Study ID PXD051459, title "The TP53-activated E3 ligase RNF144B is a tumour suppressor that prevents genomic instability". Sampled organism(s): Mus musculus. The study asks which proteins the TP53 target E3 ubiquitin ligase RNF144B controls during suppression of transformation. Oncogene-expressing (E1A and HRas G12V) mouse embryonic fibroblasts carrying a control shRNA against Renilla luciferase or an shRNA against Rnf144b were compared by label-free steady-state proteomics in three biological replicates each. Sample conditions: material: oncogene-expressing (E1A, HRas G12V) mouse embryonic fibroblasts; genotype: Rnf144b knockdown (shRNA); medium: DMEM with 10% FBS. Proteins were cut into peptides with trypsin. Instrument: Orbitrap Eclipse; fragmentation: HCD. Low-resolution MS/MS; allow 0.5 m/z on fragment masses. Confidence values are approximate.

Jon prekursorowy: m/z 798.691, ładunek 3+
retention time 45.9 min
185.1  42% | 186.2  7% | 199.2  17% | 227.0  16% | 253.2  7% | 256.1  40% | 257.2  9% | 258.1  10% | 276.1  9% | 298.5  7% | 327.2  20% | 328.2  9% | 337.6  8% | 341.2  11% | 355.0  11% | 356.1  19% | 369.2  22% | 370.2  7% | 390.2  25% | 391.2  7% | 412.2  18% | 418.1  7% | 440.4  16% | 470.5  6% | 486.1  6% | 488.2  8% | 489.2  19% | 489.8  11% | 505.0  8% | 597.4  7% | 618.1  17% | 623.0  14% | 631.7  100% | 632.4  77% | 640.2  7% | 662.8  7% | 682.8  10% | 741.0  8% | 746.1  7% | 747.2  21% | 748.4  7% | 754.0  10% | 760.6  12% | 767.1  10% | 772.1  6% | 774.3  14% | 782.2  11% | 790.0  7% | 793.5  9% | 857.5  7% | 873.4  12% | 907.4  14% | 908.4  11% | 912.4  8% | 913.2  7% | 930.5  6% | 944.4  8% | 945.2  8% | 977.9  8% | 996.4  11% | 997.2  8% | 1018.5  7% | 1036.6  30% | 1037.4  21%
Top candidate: ALALASSENSSTPEEC[Carbamidomethyl]EEVNEK, probability 99%
PTMs: carbamidomethylation on C16; Formula: C96H156N26O43S; Calculated monoisotopic mass: 2393.0540 Da; Share of listed intensity explained: 47%; Bonds covered: 14 of 21; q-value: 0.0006; Protein match: Nucleolar protein 56 (Nop56, Q9D6Z1); Specificity: one end was not made by the enzyme; Order not shown by the fragments: A1-L2, S6-N9, P13-E14, E21-K22
Annotated peaks:
185.1  42% b2 | 186.2  7% ? | 199.2  17% ? | 227.0  16% ? | 253.2  7% ? | 256.1  40% b3 | 257.2  9% ? | 258.1  10% y2-18 | 276.1  9% y2 | 298.5  7% ? | 327.2  20% ? | 328.2  9% ? | 337.6  8% ? | 341.2  11% a4 | 355.0  11% ? | 356.1  19% ? | 369.2  22% b4 | 370.2  7% b4 isotope | 390.2  25% y3 | 391.2  7% y3 isotope | 412.2  18% ? | 418.1  7% ? | 440.4  16% b5 | 470.5  6% ? | 486.1  6% ? | 488.2  8% ? | 489.2  19% y4 | 489.8  11% ? | 505.0  8% ? | 597.4  7% ? | 618.1  17% y5 | 623.0  14% ? | 631.7  100% y10^2 | 632.4  77% ? | 640.2  7% ? | 662.8  7% ? | 682.8  10% y11^2 | 741.0  8% ? | 746.1  7% ? | 747.2  21% y6 | 748.4  7% y6 isotope | 754.0  10% ? | 760.6  12% ? | 767.1  10% ? | 772.1  6% ? | 774.3  14% ? | 782.2  11% ? | 790.0  7% ? | 793.5  9% ? | 857.5  7% b9 | 873.4  12% ? | 907.4  14% y7 | 908.4  11% ? | 912.4  8% ? | 913.2  7% ? | 930.5  6% ? | 944.4  8% ? | 945.2  8% ? | 977.9  8% y17^2 | 996.4  11% ? | 997.2  8% ? | 1018.5  7% ? | 1036.6  30% y8 | 1037.4  21% y8 isotope